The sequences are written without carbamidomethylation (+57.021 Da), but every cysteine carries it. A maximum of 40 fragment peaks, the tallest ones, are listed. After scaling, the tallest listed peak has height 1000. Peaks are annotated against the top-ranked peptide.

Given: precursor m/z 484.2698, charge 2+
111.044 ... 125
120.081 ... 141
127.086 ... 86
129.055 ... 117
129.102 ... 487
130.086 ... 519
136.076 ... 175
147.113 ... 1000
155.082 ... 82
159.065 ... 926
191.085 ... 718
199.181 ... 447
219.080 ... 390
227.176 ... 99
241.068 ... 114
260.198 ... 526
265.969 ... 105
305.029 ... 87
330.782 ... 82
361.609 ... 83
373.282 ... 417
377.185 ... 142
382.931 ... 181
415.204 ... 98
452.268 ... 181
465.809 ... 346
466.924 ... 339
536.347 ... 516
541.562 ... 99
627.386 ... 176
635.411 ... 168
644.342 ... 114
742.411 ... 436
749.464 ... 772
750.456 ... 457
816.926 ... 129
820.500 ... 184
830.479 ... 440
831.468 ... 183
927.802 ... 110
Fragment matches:
147.113 → y1 +K
260.198 → y2 +I
373.282 → y3 +L
536.347 → y4 +Y
635.411 → y5 +V
749.464 → y6 +N
820.500 → y7 +A
219.080 → b2 +M[Oxidation]A
129.102 → y1-18
130.086 → y1-17
155.082 → b2-64
644.342 → b6-64
191.085 → a2
452.268 → parent-64^2+
199.181 → int. LI-28
227.176 → int. LI
377.185 → int. NVY
136.076 → imm(Y)
Proposed sequence: M[Oxidation]ANVYLIK
Confidence: 99%
Also possible: none found
Molecular formula: C44H74N10O12S
Precursor mass error: +4.3 ppm
Matched intensity: 59%
Bonds covered: 7 of 7
Source protein: Procollagen-lysine,2-oxoglutarate 5-dioxygenase 2 (PLOD2, O00469)
Taxon: Homo sapiens
Observed mass: 966.525 Da
Order not shown by the fragments: none

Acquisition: The sample under study is from Homo sapiens. Fragmentation was done with HCD.